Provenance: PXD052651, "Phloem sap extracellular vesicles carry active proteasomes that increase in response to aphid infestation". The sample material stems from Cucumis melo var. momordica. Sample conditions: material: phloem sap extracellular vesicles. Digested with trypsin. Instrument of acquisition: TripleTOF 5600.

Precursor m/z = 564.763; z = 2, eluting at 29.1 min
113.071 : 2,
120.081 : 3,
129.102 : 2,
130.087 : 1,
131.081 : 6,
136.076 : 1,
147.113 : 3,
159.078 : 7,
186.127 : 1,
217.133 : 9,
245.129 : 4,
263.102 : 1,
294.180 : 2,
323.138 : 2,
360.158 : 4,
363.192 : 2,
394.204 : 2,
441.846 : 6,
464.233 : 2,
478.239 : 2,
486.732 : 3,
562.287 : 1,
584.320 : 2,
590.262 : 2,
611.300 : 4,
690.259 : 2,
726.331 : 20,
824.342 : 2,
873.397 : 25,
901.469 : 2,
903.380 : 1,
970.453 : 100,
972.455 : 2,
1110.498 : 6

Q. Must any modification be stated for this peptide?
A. None.

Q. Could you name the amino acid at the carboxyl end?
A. Lysine, written K.

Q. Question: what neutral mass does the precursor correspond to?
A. 1127.511 Da; that is (m/z − 1.00728) times 2.

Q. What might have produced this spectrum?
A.
- GTPFDFTSEK: 99%

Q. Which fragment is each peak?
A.
mz,ion
147.11,y1 +K
363.19,y3 +SE
464.23,y4 +T
611.30,y5 +F
726.33,y6 +D
873.40,y7 +F
970.45,y8 +P
159.08,b2 +GT
129.10,y1-H2O
130.09,y1-NH3
131.08,a2
217.13,int PF-CO
245.13,int PF
263.10,int FD
360.16,int PFD
120.08,immonium F

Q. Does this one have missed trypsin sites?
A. No missed cleavages.

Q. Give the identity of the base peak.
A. m/z 970.453: y8, the last 8 residues (PFDFTSEK), charge 1+.